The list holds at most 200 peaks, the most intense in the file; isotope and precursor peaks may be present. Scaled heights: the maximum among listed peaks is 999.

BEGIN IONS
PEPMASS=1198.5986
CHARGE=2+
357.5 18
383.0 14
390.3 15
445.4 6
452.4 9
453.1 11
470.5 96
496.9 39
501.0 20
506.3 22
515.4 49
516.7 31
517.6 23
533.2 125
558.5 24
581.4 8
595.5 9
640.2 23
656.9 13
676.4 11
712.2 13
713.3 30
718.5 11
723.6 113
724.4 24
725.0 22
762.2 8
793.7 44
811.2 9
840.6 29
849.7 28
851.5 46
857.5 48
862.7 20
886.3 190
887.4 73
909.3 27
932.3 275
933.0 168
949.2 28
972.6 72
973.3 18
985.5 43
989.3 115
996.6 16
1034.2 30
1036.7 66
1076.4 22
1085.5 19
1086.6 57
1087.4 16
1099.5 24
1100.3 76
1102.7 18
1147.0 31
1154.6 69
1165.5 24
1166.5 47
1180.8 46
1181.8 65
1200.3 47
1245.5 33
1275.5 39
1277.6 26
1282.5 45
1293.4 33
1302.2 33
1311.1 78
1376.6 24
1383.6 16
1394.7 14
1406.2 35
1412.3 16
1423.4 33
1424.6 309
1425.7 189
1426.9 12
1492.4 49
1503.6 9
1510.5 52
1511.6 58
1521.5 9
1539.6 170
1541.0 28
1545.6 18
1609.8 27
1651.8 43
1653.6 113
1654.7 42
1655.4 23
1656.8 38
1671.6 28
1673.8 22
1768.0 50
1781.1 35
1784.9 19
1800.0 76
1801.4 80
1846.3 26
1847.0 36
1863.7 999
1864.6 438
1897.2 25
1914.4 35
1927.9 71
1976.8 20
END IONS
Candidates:
#1 FANSLPINDPLQTVYQLM[Dioxidation]SGR, 0.40
#2 something else, 0.60
Precursor neutral mass: 2395.183 Da
Identified fragments:
- b5-H2O, 515.4
- b5, 533.2
- y6, 723.6
- y6 iso1, 724.4
- b8, 857.5
- y7, 886.3
- y7 iso1, 887.4
- y16^2, 932.3
- b9, 972.6
- y8, 985.5
- y17^2, 989.3
- y9, 1086.6
- a11, 1154.6
- b11-NH3, 1165.5
- y12, 1424.6
- y12 iso1, 1425.7
- b14, 1510.5
- b14 iso1, 1511.6
- y13, 1539.6
- y14, 1653.6
- y14 iso1, 1654.7
- b15-NH3, 1656.8
- b15, 1673.8
- y16, 1863.7
- y16 iso1, 1864.6

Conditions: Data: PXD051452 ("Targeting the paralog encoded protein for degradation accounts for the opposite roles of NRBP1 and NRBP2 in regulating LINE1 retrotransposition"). The sample material stems from Homo sapiens. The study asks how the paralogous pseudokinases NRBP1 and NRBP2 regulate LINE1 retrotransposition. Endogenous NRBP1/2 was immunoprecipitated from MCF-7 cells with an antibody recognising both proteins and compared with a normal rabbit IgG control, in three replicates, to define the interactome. Conditions of this sample: strain: MCF-7; material: cells; extract: immunoprecipitate, in-gel trypsin digest. Cleaved with trypsin. Low-resolution MS/MS; allow 0.5 m/z on fragment masses.